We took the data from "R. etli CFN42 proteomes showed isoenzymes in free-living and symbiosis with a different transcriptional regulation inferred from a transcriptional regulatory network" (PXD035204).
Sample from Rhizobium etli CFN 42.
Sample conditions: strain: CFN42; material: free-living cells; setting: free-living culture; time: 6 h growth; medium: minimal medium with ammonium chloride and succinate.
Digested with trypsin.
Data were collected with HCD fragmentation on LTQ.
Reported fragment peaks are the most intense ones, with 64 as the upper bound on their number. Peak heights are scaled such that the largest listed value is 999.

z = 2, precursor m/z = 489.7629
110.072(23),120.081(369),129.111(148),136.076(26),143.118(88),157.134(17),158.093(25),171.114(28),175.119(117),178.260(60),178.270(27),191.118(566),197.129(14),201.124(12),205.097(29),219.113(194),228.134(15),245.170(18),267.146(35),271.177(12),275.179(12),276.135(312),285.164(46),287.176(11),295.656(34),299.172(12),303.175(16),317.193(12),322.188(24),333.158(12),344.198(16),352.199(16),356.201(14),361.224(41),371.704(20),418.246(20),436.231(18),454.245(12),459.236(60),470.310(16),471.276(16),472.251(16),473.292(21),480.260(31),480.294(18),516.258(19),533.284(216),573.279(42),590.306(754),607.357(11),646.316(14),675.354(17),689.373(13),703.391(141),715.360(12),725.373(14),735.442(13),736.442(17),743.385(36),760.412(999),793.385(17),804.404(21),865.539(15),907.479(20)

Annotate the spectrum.
120.081 Imm-F, 143.118 int GL-CO, 158.093 y1-NH3, 171.114 int GL, 175.119 y1, 191.118 a2, 205.097 int FG, 219.113 b2, 228.134 int GLG, 267.146 y4 2+, 276.135 b3, 295.656 y5 2+, 322.188 y2, 352.199 y6 2+, 436.231 y3, 454.245 y8 2+, 516.258 y4-NH3, 533.284 y4, 573.279 y5-NH3, 590.306 y5, 703.391 y6, 743.385 y7-NH3, 760.412 y7, 804.404 b8, 907.479 y8

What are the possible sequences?
AFGLGPNFR
Est. probability: 99%

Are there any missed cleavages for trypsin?
No.

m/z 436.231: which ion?
The identity of the m/z 436.231 peak is y3: the last 3 residues (NFR), charge 1+.

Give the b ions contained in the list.
b2, b3 and b8.

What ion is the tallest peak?
Ion: y7. m/z: 760.412. Corresponds to the last 7 residues (GLGPNFR), charge 1+.